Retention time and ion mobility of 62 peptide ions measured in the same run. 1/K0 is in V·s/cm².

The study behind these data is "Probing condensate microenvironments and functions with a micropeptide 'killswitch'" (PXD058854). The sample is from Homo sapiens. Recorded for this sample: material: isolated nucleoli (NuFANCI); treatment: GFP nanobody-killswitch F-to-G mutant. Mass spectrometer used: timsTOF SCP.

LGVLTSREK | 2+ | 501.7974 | 16.5 min | 0.858
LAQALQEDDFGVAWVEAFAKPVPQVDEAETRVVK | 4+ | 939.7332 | 57.6 min | 1.068
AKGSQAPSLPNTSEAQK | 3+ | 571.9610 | 16.7 min | 0.759
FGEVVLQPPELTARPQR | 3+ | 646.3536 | 40.0 min | 0.867
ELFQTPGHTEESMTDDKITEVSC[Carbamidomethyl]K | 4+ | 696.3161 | 32.1 min | 0.907
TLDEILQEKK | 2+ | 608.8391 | 26.9 min | 0.918
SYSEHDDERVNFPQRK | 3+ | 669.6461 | 15.9 min | 0.868
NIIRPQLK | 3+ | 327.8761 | 19.9 min | 0.662
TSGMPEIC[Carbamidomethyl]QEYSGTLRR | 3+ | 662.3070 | 30.7 min | 0.910
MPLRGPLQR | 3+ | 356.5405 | 22.4 min | 0.688
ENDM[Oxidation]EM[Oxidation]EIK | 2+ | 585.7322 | 12.0 min | 0.869
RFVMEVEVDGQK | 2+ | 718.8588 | 29.7 min | 1.008
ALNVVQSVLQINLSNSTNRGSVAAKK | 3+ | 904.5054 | 45.9 min | 1.058
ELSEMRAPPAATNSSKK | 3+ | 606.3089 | 16.1 min | 0.886
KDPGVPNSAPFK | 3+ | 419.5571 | 21.1 min | 0.727
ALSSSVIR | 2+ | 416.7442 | 19.9 min | 0.763
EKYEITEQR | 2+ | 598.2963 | 14.3 min | 0.899
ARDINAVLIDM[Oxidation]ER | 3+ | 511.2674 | 28.5 min | 0.816
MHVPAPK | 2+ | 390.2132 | 14.4 min | 0.801
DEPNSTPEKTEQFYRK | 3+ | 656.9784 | 16.9 min | 0.883
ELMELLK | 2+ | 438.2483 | 38.7 min | 0.790
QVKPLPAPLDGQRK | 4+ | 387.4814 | 20.8 min | 0.721
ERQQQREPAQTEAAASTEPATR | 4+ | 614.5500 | 12.6 min | 0.880
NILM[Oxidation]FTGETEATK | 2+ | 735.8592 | 35.6 min | 0.986
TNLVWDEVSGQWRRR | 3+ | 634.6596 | 38.0 min | 0.848
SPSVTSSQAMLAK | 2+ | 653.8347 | 22.8 min | 0.934
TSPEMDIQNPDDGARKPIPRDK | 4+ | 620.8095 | 19.9 min | 0.813
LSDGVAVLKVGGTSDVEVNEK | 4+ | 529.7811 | 34.1 min | 0.840
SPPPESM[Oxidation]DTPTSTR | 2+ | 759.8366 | 12.7 min | 0.981
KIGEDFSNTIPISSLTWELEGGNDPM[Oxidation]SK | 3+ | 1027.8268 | 53.0 min | 1.053
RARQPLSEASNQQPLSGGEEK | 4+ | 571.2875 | 16.6 min | 0.877
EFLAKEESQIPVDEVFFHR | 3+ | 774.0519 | 44.9 min | 1.017
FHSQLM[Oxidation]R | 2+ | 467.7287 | 12.5 min | 0.793
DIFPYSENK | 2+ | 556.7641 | 30.5 min | 0.853
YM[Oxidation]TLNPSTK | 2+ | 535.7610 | 16.1 min | 0.855
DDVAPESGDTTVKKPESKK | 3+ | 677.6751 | 11.7 min | 0.900
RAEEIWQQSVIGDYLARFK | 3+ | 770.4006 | 51.1 min | 1.008
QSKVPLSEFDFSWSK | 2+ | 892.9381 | 44.3 min | 1.076
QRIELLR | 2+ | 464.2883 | 23.2 min | 0.820
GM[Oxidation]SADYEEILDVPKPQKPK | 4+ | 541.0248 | 33.2 min | 0.773
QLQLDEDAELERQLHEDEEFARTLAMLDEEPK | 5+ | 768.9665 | 56.7 min | 0.966
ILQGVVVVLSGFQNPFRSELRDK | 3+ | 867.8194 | 57.1 min | 1.050
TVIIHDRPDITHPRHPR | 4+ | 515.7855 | 15.9 min | 0.829
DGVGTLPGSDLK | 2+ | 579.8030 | 28.5 min | 0.891
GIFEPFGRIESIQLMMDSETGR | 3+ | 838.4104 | 56.8 min | 0.972
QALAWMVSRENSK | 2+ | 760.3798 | 30.2 min | 1.035
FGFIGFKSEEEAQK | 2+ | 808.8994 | 35.8 min | 1.104
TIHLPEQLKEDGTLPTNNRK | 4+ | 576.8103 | 29.4 min | 0.864
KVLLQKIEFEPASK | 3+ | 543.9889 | 31.1 min | 0.828
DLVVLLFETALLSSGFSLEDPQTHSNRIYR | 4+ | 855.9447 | 64.2 min | 1.022
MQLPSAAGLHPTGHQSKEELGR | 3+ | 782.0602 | 26.4 min | 0.984
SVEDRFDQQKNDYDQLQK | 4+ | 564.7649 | 23.1 min | 0.812
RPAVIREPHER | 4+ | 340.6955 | 11.4 min | 0.662
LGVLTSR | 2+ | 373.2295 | 21.3 min | 0.736
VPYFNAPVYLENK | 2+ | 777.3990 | 42.3 min | 1.035
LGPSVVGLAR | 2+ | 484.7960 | 32.0 min | 0.799
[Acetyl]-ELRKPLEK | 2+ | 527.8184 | 17.3 min | 0.880
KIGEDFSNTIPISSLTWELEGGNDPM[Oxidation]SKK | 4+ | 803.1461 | 50.0 min | 0.982
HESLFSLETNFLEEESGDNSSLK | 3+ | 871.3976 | 50.8 min | 1.060
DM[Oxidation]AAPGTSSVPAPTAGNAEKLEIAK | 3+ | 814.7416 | 31.2 min | 0.975
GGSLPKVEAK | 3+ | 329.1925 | 15.1 min | 0.694
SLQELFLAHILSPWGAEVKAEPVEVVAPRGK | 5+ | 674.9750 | 58.8 min | 0.958